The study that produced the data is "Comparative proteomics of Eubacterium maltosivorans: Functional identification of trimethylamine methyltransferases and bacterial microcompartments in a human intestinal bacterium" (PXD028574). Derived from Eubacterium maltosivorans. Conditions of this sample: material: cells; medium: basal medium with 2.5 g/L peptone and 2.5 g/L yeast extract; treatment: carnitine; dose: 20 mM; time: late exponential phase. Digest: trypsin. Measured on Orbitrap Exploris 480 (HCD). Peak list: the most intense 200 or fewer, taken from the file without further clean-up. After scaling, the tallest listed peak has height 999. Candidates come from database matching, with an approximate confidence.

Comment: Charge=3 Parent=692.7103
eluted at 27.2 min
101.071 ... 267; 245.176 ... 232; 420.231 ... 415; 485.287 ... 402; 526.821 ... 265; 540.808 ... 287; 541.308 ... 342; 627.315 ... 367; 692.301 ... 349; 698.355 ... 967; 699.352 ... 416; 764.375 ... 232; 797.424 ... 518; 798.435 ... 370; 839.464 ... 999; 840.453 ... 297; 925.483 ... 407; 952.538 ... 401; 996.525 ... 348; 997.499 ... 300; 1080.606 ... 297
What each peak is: y5 at 627.315; y6 +A at 698.355; y7 +V at 797.424; y8 +Q at 925.483; y9 +A at 996.525; b7 at 839.464; b7^2+ at 420.231; b8 +L at 952.538; b9 +Q at 1080.606; b9^2+ at 540.808; imm Q at 101.071; b9^2+ 13C at 541.308; y6 13C at 699.352; y7 13C at 798.435
Interpretation: IRPETLELQAQVAESVHR (confidence 0.90)
Modifications: none; Error: -1.6 ppm; Backbone bonds with an ion: 7 of 17; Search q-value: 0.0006; Protein match: Propanediol dehydratase small subunit PduE (pduE, A0A4V1GM22); Protein's organism: Eubacterium maltosivorans; Order not shown by the fragments: I1-E7, E14-R18